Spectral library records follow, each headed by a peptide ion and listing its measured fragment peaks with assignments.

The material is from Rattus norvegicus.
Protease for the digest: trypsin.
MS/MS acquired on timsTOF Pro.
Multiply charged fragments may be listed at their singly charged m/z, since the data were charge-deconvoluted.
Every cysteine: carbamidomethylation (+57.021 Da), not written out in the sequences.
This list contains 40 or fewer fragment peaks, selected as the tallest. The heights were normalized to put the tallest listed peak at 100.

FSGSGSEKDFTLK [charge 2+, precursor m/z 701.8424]
508.312	2	y4
623.337	2	y5
895.372	2	b9
967.501	1	y8
1025.526	1	?
1111.561	4	y10
1143.495	2	b11
1168.582	10	y11
1210.567	1	?
1238.578	2	b12-H2O
1255.610	16	y12
1367.649	3	?
1384.666	11	?
1402.678	100	precursor
Reliability: 99%